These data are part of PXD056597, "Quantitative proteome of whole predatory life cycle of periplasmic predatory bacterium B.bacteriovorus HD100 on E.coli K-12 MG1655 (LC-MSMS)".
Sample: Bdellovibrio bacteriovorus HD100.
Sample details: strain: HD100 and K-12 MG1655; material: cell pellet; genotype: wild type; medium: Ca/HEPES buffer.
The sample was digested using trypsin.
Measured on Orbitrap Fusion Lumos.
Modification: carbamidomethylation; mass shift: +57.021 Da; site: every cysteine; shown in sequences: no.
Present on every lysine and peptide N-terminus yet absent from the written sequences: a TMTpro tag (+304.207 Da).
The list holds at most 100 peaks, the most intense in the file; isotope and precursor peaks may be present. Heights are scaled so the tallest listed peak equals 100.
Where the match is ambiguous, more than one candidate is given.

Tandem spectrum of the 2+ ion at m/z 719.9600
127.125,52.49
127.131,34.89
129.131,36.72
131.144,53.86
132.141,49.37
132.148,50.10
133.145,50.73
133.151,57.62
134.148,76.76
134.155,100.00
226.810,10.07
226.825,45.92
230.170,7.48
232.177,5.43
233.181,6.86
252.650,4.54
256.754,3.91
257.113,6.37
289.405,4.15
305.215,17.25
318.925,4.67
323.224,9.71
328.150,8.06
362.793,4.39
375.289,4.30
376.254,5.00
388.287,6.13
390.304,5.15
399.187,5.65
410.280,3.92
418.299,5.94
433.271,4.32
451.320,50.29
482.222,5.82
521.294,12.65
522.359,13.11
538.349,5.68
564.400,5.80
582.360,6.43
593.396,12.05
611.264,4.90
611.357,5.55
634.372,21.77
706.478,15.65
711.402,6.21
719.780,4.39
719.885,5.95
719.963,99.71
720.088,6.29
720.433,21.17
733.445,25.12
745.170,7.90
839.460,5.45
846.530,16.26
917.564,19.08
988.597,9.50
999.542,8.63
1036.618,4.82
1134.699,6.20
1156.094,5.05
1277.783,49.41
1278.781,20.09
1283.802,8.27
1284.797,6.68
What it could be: {"SELVLAAK": "99%"}
Formula: C53[13C]14H117N11[15N]4O18 | Precursor error: +0.2 ppm | Matched intensity: 71% | Cleavages seen: 6 of 7 | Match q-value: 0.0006 | Protein: Uncharacterized protein (Bd1279, Q6MNH6) | Species: Bdellovibrio bacteriovorus
Explained peaks:
451.320 y1+
522.359 y2+
593.396 y3+
706.478 y4+
521.294 b2+
634.372 b3+
733.445 b4+
846.530 b5+
917.564 b6+
988.597 b7+
719.963 precursor++
305.215 tag ion
127.125 reporter ion
127.131 reporter ion
129.131 reporter ion
131.144 reporter ion
132.141 reporter ion
132.148 reporter ion
133.145 reporter ion
133.151 reporter ion
134.148 reporter ion
134.155 reporter ion